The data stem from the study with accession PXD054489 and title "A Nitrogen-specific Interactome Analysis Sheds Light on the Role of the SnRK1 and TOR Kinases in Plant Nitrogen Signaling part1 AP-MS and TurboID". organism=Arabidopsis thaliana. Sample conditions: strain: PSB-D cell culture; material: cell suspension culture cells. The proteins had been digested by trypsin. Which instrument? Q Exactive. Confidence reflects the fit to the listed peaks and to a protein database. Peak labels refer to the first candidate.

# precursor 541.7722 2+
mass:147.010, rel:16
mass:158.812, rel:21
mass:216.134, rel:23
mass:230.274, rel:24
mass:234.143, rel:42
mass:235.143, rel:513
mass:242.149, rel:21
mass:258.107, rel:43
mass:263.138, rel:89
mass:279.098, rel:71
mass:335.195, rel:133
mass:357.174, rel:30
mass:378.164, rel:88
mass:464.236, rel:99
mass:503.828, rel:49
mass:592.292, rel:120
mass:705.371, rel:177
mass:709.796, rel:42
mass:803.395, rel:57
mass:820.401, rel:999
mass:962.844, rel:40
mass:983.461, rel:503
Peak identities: y2-H2O at 216.13 | y2 at 234.14 | a2 at 235.14 | internal LQ at 242.15 | internal QE at 258.11 | b2 at 263.14 | internal YD at 279.10 | y3 at 335.20 | internal DLQ at 357.17 | b3 at 378.16 | y4 at 464.24 | y5 at 592.29 | y6 at 705.37 | y7 at 820.40 | y8 at 983.46
Shortlist:
  VYDLQETSK (very strong)
PTMs: none | Mass error: +0.6 ppm | Explained intensity: 92% | Precursor neutral mass: 1081.530 Da | Order not shown by the fragments: S8-K9